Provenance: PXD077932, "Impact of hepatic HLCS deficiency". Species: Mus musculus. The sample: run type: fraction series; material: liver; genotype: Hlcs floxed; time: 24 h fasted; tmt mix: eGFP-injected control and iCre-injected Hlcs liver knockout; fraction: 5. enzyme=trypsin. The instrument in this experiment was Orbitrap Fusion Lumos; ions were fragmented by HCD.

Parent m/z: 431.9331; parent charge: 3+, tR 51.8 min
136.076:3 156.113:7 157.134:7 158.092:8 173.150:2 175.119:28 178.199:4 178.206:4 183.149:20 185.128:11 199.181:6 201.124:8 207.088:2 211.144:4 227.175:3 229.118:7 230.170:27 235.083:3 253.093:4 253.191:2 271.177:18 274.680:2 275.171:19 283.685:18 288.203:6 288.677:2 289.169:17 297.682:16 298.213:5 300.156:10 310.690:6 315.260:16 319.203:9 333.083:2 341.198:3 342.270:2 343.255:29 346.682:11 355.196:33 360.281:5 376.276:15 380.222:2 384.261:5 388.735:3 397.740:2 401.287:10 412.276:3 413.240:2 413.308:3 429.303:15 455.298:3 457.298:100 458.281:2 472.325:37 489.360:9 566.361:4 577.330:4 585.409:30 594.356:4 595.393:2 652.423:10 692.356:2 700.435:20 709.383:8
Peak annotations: 175.12 [y1], 288.20 [y2], 401.29 [y3], 472.33 [y4], 585.41 [y5], 700.44 [y6], 343.26 [b1], 457.30 [b2], 594.36 [b3], 297.68 [b3^2+], 709.38 [b4], 355.20 [b4^2+], 158.09 [y1-NH3], 271.18 [y2-NH3], 384.26 [y3-NH3], 455.30 [y4-NH3], 577.33 [b3-NH3], 288.68 [b3-H2O^2+], 289.17 [b3-NH3^2+], 692.36 [b4-NH3], 346.68 [b4-NH3^2+], 315.26 [a1], 429.30 [a2], 566.36 [a3], 157.13 [int IA-CO], 185.13 [int IA], 199.18 [int LL-CO], 201.12 [int DI-CO], 227.18 [int LL], 229.12 [int DI], 253.09 [int HD], 298.21 [int IAL], 300.16 [int DIA], 413.24 [int DIAL], 230.17 [whole tag]
Interpretation: (tmt)-INHDIALLR (0.99)
Modifications: a TMT 6/10/11-plex tag on the N-terminus; Chemical formula: C55[13C]4H101N16[15N]O15; Calculated monoisotopic mass: 1292.7768 Da; Precursor mass error: +0.5 ppm; Explained intensity: 75%; Bond coverage: 8 of 8; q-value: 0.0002; Protein's organism: Mus musculus; Residues whose order the peaks leave open: none